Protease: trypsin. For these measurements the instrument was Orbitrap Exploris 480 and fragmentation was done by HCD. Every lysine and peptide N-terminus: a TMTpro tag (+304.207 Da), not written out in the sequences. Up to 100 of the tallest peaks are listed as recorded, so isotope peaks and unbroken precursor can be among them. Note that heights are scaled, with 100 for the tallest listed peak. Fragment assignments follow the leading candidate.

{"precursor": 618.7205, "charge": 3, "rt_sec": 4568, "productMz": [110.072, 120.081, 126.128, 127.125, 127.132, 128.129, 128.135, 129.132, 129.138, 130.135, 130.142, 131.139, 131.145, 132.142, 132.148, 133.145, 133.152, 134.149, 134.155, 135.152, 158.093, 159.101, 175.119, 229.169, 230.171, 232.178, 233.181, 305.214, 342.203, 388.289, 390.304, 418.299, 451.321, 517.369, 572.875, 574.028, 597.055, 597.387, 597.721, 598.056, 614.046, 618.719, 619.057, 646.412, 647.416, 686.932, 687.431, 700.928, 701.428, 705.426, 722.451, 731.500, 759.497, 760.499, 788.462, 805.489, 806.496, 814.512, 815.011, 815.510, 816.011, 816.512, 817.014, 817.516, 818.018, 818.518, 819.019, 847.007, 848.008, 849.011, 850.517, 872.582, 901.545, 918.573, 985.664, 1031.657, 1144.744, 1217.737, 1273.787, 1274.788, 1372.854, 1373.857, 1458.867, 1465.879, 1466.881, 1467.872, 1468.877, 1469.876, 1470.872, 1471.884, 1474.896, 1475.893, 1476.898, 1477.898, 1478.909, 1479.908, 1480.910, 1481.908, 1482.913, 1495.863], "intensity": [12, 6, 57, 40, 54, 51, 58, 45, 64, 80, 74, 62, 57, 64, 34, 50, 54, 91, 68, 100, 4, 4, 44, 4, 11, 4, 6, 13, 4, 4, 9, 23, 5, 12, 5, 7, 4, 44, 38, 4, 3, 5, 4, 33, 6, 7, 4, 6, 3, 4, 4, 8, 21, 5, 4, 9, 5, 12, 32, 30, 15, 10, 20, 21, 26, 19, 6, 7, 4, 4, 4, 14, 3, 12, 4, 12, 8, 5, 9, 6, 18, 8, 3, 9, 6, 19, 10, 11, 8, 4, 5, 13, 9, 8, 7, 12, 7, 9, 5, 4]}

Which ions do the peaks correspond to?
126.128 reporter, 127.125 reporter, 127.132 reporter, 128.129 reporter, 128.135 reporter, 129.132 reporter, 129.138 reporter, 130.135 reporter, 130.142 reporter, 131.139 reporter, 131.145 reporter, 132.142 reporter, 132.148 reporter, 133.145 reporter, 133.152 reporter, 134.149 reporter, 134.155 reporter, 135.152 reporter, 158.093 y1-NH3, 175.119 y1, 305.214 tag ion, 342.203 internal VEI, 390.304 a1, 418.299 b1, 517.369 b2, 597.387 prec-CH4SO 3+, 597.721 prec-CH4SO 3+ iso1, 598.056 prec-CH4SO 3+ iso2, 618.719 prec 3+, 619.057 prec 3+ iso1, 646.412 b3, 647.416 b3 iso1, 705.426 y3-NH3, 722.451 y3, 731.500 a4, 759.497 b4, 760.499 b4 iso1, 805.489 y4-CH4SO, 806.496 y4-CH4SO iso1, 872.582 b5, 918.573 y5-CH4SO, 985.664 b6, 1031.657 y6-CH4SO, 1144.744 y7-CH4SO, 1273.787 y8-CH4SO, 1274.788 y8-CH4SO iso1, 1372.854 y9-CH4SO, 1373.857 y9-CH4SO iso1

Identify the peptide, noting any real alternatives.
IVEILLM(ox)KDR
Reliability: 99%